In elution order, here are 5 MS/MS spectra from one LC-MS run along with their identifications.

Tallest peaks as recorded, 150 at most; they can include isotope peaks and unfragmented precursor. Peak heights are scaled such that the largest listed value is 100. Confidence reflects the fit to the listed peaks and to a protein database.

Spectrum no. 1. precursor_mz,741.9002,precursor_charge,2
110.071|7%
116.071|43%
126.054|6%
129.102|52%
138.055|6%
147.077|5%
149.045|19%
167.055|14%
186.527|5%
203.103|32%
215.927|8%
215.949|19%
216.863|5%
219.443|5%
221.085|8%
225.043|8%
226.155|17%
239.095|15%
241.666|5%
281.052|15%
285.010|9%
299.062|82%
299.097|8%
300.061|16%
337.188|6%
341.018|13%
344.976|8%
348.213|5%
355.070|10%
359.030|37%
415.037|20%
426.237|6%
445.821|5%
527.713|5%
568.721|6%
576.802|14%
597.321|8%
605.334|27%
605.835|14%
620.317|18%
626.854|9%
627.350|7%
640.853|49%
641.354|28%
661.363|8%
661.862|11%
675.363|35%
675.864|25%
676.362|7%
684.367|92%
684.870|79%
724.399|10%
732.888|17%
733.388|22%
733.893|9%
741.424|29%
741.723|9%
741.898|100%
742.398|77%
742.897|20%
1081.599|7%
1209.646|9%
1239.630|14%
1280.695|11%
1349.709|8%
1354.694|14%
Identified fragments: [(116.071, "y1"), (203.103, "y2"), (1354.694, "y12"), (226.155, "b2"), (1081.599, "b9"), (1209.646, "b10"), (605.334, "b10²⁺"), (1280.695, "b11"), (640.853, "b11²⁺"), (684.367, "b12²⁺"), (1239.630, "y11-H2O"), (620.317, "y11-H2O²⁺"), (337.188, "b3-H2O"), (1349.709, "b12-H2O"), (675.363, "b12-H2O²⁺"), (732.888, "p-H2O²⁺"), (733.388, "p-NH3²⁺"), (741.898, "p²⁺"), (605.835, "b10²⁺+i"), (641.354, "b11²⁺+i"), (675.864, "b12-H2O²⁺+i"), (676.362, "b12-H2O²⁺+2i"), (684.870, "b12²⁺+i"), (733.893, "p-NH3²⁺+i"), (742.398, "p²⁺+i"), (742.897, "p²⁺+2i")]
Sequences that fit:
- KPEKERIEAQASP	99%

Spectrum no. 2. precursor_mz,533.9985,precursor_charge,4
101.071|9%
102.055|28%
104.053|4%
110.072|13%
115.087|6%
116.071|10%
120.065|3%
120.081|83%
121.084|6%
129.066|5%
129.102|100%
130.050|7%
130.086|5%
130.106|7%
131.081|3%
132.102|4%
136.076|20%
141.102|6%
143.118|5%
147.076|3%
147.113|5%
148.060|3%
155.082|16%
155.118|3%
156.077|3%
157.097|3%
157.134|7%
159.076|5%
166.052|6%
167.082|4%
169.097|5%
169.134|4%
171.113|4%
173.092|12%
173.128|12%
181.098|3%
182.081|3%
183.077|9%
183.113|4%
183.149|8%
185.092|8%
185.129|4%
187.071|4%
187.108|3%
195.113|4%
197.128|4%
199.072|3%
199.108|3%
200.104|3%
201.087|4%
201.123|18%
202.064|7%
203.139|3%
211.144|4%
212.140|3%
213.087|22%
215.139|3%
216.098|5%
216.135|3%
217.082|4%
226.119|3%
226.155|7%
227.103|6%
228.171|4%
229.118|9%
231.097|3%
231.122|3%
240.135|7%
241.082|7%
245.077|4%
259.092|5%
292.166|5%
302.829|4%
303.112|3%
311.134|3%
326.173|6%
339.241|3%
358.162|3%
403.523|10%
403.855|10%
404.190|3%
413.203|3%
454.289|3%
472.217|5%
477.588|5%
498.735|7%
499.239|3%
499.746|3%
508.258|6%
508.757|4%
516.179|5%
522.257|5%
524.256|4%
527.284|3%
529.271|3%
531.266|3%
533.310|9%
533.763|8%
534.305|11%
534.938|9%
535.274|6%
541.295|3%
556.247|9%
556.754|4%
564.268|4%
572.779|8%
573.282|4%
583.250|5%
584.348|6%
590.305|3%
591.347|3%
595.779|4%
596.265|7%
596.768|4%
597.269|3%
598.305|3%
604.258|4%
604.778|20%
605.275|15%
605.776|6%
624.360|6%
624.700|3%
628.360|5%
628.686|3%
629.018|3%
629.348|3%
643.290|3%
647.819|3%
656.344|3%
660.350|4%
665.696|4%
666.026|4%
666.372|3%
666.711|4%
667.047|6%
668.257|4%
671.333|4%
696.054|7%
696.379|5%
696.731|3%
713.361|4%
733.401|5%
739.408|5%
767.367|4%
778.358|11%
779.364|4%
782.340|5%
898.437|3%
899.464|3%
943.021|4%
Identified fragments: [(166.052, "y1"), (303.112, "y2"), (668.257, "y5"), (498.735, "y8²⁺"), (556.247, "y9²⁺"), (604.778, "y10²⁺"), (403.523, "y10³⁺"), (292.166, "b2"), (778.358, "b6"), (604.258, "y5-CH4SO"), (572.779, "y10-CH4SO²⁺"), (595.779, "y10-H2O²⁺"), (596.265, "y10-NH3²⁺"), (326.173, "internal PDL"), (358.162, "internal VEE"), (413.203, "internal PDLS"), (541.295, "internal PDLSK"), (102.055, "imm(E)"), (104.053, "imm(M)"), (110.072, "imm(H)"), (120.081, "imm(F)"), (136.076, "imm(Y)"), (121.084, "imm(F)+i"), (403.855, "y10³⁺+i"), (404.190, "y10³⁺+2i"), (499.239, "y8²⁺+i"), (556.754, "y9²⁺+i"), (573.282, "y10-CH4SO²⁺+i"), (596.768, "y10-NH3²⁺+i"), (597.269, "y10-NH3²⁺+2i"), (605.275, "y10²⁺+i"), (605.776, "y10²⁺+2i"), (779.364, "b6+i")]
Sequences that fit:
- YKVEEEFPDLSKHNNHM[Oxidation]	98%

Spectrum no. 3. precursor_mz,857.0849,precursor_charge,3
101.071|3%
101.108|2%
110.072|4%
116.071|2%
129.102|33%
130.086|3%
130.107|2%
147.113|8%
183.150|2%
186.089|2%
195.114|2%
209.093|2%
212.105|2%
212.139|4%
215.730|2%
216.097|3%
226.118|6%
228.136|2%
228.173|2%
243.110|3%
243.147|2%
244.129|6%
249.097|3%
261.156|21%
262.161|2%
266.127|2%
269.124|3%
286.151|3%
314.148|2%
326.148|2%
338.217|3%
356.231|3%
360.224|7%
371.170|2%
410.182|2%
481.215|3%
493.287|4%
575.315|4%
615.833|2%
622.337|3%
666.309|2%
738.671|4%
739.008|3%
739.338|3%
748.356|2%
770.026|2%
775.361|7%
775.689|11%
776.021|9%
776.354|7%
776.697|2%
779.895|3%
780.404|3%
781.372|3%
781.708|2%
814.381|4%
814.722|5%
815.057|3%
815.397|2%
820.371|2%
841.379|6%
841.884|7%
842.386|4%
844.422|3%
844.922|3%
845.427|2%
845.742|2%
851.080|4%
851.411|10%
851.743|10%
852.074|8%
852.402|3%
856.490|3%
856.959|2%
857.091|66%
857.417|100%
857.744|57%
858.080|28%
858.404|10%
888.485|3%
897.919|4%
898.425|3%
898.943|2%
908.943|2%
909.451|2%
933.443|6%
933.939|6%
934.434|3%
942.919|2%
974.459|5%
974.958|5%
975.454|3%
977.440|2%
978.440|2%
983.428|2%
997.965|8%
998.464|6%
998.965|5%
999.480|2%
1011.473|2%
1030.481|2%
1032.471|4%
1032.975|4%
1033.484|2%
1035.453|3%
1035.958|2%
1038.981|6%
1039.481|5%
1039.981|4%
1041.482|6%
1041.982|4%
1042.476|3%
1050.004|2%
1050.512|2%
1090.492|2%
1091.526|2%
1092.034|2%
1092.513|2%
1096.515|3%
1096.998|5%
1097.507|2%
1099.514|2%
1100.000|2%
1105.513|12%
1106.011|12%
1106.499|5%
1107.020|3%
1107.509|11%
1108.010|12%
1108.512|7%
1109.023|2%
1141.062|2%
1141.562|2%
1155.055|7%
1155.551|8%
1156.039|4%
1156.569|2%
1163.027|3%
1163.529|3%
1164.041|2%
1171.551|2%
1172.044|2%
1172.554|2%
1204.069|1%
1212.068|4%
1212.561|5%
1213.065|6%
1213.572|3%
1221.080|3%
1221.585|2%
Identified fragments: [(147.113, "y1"), (261.156, "y2"), (360.224, "y3"), (575.315, "y5"), (888.485, "y8"), (615.833, "y11²⁺"), (779.895, "y14²⁺"), (844.422, "y15²⁺"), (908.943, "y16²⁺"), (974.459, "y17²⁺"), (1038.981, "y18²⁺"), (1107.509, "y19²⁺"), (738.671, "y19³⁺"), (1171.551, "y20²⁺"), (1221.080, "y21²⁺"), (814.381, "y21³⁺"), (228.173, "b2"), (356.231, "b3"), (493.287, "b4"), (622.337, "b5"), (1011.473, "b8"), (748.356, "b12²⁺"), (841.379, "b14²⁺"), (897.919, "b15²⁺"), (933.443, "b16²⁺"), (997.965, "b17²⁺"), (1041.482, "b18²⁺"), (1105.513, "b19²⁺"), (1155.055, "b20²⁺"), (1212.068, "b21²⁺"), (129.102, "y1-H2O"), (130.086, "y1-NH3"), (243.147, "y2-H2O"), (244.129, "y2-NH3"), (1030.481, "y18-NH3²⁺"), (1163.027, "y20-NH3²⁺"), (338.217, "b3-H2O"), (775.361, "b13-NH3²⁺"), (1032.471, "b18-H2O²⁺"), (1096.515, "b19-H2O²⁺"), (1096.998, "b19-NH3²⁺"), (101.108, "a1"), (851.080, "p-H2O³⁺"), (851.411, "p-NH3³⁺"), (216.097, "internal SQ"), (228.136, "internal VQ"), (266.127, "internal QH"), (286.151, "internal ER"), (101.071, "imm(Q)"), (110.072, "imm(H)"), (130.107, "y1-H2O+i"), (262.161, "y2+i"), (739.008, "y19³⁺+i"), (739.338, "y19³⁺+2i"), (814.722, "y21³⁺+i"), (815.057, "y21³⁺+2i"), (815.397, "y21³⁺+3i"), (841.884, "b14²⁺+i"), (842.386, "b14²⁺+2i"), (844.922, "y15²⁺+i"), (845.427, "y15²⁺+2i"), (851.743, "p-NH3³⁺+i"), (852.074, "p-NH3³⁺+2i"), (852.402, "p-NH3³⁺+3i"), (898.425, "b15²⁺+i"), (909.451, "y16²⁺+i"), (933.939, "b16²⁺+i"), (934.434, "b16²⁺+2i"), (974.958, "y17²⁺+i"), (975.454, "y17²⁺+2i"), (998.464, "b17²⁺+i"), (998.965, "b17²⁺+2i"), (1032.975, "b18-H2O²⁺+i"), (1033.484, "b18-H2O²⁺+2i"), (1039.481, "y18²⁺+i"), (1039.981, "y18²⁺+2i"), (1041.982, "b18²⁺+i"), (1042.476, "b18²⁺+2i"), (1097.507, "b19-NH3²⁺+i"), (1106.011, "b19²⁺+i"), (1108.010, "y19²⁺+i"), (1108.512, "y19²⁺+2i"), (1109.023, "y19²⁺+3i"), (1155.551, "b20²⁺+i"), (1163.529, "y20-NH3²⁺+i"), (1164.041, "y20-NH3²⁺+2i"), (1172.044, "y20²⁺+i"), (1172.554, "y20²⁺+2i"), (1212.561, "b21²⁺+i"), (1213.065, "b21²⁺+2i"), (1213.572, "b21²⁺+3i"), (1221.585, "y21²⁺+i")]
Sequences that fit:
- KVQHEMEEAQERADIAESQVNK	99%

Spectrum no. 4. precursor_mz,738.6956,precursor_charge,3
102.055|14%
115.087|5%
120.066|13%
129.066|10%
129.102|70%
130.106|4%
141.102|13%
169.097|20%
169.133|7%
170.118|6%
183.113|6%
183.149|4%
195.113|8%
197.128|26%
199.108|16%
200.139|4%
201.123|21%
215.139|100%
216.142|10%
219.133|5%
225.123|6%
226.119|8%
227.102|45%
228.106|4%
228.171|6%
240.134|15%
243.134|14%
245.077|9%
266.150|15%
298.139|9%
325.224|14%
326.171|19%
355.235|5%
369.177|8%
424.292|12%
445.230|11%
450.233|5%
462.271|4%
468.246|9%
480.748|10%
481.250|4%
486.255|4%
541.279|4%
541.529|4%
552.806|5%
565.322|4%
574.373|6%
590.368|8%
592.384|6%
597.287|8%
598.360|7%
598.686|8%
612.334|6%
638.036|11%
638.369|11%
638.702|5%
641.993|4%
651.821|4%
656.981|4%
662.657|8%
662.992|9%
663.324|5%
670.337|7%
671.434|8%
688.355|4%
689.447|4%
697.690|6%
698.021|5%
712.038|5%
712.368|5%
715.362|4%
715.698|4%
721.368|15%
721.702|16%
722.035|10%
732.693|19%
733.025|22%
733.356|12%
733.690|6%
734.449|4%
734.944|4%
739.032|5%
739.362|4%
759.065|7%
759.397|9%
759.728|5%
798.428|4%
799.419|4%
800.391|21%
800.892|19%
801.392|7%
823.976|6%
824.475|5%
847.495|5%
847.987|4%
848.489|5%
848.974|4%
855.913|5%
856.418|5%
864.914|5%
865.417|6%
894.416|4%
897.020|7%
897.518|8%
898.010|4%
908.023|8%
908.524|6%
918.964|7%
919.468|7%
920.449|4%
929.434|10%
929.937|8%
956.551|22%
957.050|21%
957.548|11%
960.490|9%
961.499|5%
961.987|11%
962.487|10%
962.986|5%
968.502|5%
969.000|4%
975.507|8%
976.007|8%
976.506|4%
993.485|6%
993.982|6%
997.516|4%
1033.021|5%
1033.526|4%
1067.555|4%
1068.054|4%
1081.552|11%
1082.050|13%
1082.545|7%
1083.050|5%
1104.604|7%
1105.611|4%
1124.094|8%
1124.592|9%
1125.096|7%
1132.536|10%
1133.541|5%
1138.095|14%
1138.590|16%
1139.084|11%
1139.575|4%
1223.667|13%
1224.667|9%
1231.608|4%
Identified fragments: [(960.490, "y7"), (480.748, "y7²⁺"), (1132.536, "y9"), (1231.608, "y10"), (651.821, "y11²⁺"), (800.391, "y14²⁺"), (864.914, "y15²⁺"), (929.434, "y16²⁺"), (993.485, "y17²⁺"), (662.657, "y17³⁺"), (486.255, "b4"), (245.077, "y2-H2O"), (855.913, "y15-H2O²⁺"), (468.246, "b4-H2O"), (597.287, "b5-H2O"), (894.416, "b8-H2O"), (102.055, "a1"), (201.123, "a2"), (732.693, "p-H2O³⁺"), (481.250, "y7²⁺+i"), (662.992, "y17³⁺+i"), (663.324, "y17³⁺+2i"), (733.025, "p-H2O³⁺+i"), (733.356, "p-H2O³⁺+2i"), (733.690, "p-H2O³⁺+3i"), (800.892, "y14²⁺+i"), (801.392, "y14²⁺+2i"), (856.418, "y15-H2O²⁺+i"), (865.417, "y15²⁺+i"), (929.937, "y16²⁺+i"), (961.499, "y7+i"), (993.982, "y17²⁺+i"), (1133.541, "y9+i")]
Sequences that fit:
- EVKEEPAEAVGDWRKNIED	90%

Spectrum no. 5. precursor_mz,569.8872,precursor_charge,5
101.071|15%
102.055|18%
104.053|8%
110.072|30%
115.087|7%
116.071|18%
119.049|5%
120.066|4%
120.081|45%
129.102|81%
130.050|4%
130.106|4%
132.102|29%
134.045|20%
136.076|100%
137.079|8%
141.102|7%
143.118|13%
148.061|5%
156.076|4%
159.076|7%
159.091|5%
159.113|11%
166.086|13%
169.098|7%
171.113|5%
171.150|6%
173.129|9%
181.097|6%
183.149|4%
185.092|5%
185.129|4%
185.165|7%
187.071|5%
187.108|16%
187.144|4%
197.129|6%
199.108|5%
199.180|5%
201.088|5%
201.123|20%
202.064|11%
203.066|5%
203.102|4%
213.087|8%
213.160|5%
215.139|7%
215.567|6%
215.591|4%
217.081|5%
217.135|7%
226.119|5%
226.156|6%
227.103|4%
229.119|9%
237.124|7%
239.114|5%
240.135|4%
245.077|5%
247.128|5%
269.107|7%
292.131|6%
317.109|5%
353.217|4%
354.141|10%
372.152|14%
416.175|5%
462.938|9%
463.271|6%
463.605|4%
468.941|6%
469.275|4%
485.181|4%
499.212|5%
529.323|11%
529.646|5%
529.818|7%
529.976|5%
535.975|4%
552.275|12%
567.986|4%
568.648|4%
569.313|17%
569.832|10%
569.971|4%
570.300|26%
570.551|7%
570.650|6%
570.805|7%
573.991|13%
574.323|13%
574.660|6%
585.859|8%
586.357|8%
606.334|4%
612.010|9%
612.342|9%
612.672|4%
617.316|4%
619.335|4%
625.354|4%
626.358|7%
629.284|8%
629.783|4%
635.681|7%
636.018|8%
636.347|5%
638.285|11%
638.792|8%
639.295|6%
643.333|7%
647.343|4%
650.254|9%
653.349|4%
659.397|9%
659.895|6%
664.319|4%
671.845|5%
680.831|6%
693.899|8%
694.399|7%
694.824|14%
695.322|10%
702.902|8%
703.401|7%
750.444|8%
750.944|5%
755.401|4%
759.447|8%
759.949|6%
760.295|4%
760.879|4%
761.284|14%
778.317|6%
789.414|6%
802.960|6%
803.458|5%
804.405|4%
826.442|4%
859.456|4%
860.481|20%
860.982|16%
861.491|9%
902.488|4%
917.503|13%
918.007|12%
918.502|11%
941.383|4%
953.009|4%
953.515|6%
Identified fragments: [(134.045, "y1"), (372.152, "y3"), (650.254, "y5"), (778.317, "y6"), (941.383, "y7"), (129.102, "b2²⁺"), (529.323, "b9²⁺"), (353.217, "b9³⁺"), (585.859, "b10²⁺"), (659.397, "b11²⁺"), (702.902, "b12²⁺"), (468.941, "b12³⁺"), (759.447, "b13²⁺"), (802.960, "b14²⁺"), (860.481, "b15²⁺"), (573.991, "b15³⁺"), (917.503, "b16²⁺"), (612.010, "b16³⁺"), (953.009, "b17²⁺"), (635.681, "b17³⁺"), (217.081, "y2-H2O"), (354.141, "y3-H2O"), (485.181, "y4-H2O"), (760.295, "y6-H2O"), (761.284, "y6-NH3"), (693.899, "b12-H2O²⁺"), (750.444, "b13-H2O²⁺"), (141.102, "internal AP-CO"), (169.098, "internal AP"), (173.129, "internal SI-CO"), (201.088, "internal EA"), (201.123, "internal SI"), (203.066, "internal SD"), (239.114, "internal HT"), (269.107, "internal MH"), (292.131, "internal YQ"), (317.109, "internal SDN"), (416.175, "internal FMH"), (101.071, "imm(Q)"), (102.055, "imm(E)"), (104.053, "imm(M)"), (110.072, "imm(H)"), (120.081, "imm(F)"), (136.076, "imm(Y)"), (137.079, "imm(Y)+i"), (469.275, "b12³⁺+i"), (574.323, "b15³⁺+i"), (574.660, "b15³⁺+2i"), (586.357, "b10²⁺+i"), (612.342, "b16³⁺+i"), (612.672, "b16³⁺+2i"), (636.018, "b17³⁺+i"), (636.347, "b17³⁺+2i"), (659.895, "b11²⁺+i"), (694.399, "b12-H2O²⁺+i"), (703.401, "b12²⁺+i"), (750.944, "b13-H2O²⁺+i"), (759.949, "b13²⁺+i"), (803.458, "b14²⁺+i"), (860.982, "b15²⁺+i"), (861.491, "b15²⁺+2i"), (918.007, "b16²⁺+i"), (918.502, "b16²⁺+2i"), (953.515, "b17²⁺+i")]
Sequences that fit:
- KKRIEAPPHIFSISDNAYQFMHTD	99%

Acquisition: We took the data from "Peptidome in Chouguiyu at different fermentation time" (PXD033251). Biological source: Siniperca chuatsi. The study profiles the peptidome of Chouguiyu, a traditional fermented mandarin fish, after 0, 4 and 8 days of fermentation, with three samples per time point. It aims to identify ACE inhibitory peptides, their precursor proteins, and the microbes whose proteases may form them. Fish homogenised in 0.01 M HCl, ethanol precipitation of protein, desalting, lyophilisation, Oasis HLB and MCX cleanup; Easy-nLC 1200 C18 90 min gradient, Q Exactive HF-X positive mode, m/z 350-1500, data-dependent top-20 MS/MS. The sample: material: fermented fish (Chouguiyu); treatment: spontaneous fermentation; time: 8 days fermentation; extract: peptide extract (0.01 M HCl, ethanol deproteinised). No enzymatic digestion preceded the measurement of these peptides. The fragmentation method was HCD.